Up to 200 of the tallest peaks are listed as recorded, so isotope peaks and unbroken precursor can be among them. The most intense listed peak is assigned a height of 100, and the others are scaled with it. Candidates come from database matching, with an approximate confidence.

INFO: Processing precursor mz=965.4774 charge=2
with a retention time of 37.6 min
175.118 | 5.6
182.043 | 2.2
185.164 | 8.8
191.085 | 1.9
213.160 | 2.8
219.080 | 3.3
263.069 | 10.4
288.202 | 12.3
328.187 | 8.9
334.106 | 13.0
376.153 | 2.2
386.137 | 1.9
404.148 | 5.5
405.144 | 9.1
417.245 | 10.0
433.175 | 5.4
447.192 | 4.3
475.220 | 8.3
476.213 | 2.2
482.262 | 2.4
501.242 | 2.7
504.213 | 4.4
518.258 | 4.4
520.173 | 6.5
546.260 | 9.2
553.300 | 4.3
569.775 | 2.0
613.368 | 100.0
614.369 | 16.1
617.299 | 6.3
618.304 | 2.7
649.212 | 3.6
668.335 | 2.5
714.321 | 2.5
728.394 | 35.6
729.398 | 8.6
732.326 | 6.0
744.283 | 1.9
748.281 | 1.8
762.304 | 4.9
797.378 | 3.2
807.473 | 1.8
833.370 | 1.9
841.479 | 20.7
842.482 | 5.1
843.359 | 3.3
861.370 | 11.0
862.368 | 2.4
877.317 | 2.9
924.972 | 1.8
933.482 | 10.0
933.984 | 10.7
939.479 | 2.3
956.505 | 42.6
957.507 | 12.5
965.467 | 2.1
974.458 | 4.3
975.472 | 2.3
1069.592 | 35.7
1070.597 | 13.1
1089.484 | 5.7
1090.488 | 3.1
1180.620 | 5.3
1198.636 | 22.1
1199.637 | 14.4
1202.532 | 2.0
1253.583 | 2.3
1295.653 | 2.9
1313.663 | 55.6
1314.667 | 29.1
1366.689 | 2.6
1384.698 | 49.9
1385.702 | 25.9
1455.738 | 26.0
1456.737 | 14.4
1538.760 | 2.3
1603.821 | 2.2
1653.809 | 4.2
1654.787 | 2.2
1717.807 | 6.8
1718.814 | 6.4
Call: VIDM(ox)AADELDIDPVEIR
Conf.: near certain
Modifications: oxidation on M4; Chemical formula: C82H136N20O31S; Mass error: +0.1 ppm; Intensity explained: 91%; Bond coverage: 14 of 16; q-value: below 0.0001; Protein: Carbon monoxide dehydrogenase large chain (cutL4, A0A0D8FQ56); Organism: Ferrimicrobium acidiphilum
Matched peaks: 175.12 is y1; 288.20 is y2; 417.25 is y3; 613.37 is y5; 728.39 is y6; 841.48 is y7; 956.51 is y8; 1069.59 is y9; 1198.64 is y10; 1313.66 is y11; 1384.70 is y12; 1455.74 is y13; 1717.81 is y15; 213.16 is b2; 328.19 is b3; 475.22 is b4; 546.26 is b5; 617.30 is b6; 732.33 is b7; 861.37 is b8; 974.46 is b9; 1089.48 is b10; 939.48 is y8-NH3; 1180.62 is y10-H2O; 1295.65 is y11-H2O; 1366.69 is y12-H2O; 1653.81 is y15-CH4SO; 482.26 is b5-CH4SO; 553.30 is b6-CH4SO; 714.32 is b7-H2O; 843.36 is b8-H2O; 1253.58 is b12-CH4SO; 185.16 is a2; 833.37 is a8; 933.48 is precursor-CH4SO^2+; 191.09 is internal M(ox)A-CO; 219.08 is internal M(ox)A; 263.07 is internal DM(ox); 334.11 is internal DM(ox)A; 376.15 is internal IDM(ox); 405.14 is internal DM(ox)AA; 447.19 is internal IDM(ox)A; 614.37 is y5 iso1; 618.30 is b6 iso1; 729.40 is y6 iso1; 842.48 is y7 iso1; 862.37 is b8 iso1; 933.98 is precursor-CH4SO^2+ iso1; 957.51 is y8 iso1; 1070.60 is y9 iso1; 1090.49 is b10 iso1; 1199.64 is y10 iso1; 1314.67 is y11 iso1; 1385.70 is y12 iso1; 1456.74 is y13 iso1; 1718.81 is y15 iso1

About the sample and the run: The sample was sourced from Ferrimicrobium acidiphilum DSM 19497. Sample details: strain: DSM 19497; material: cells. Proteins were cut into peptides with trypsin. These are HCD spectra acquired on Orbitrap Fusion.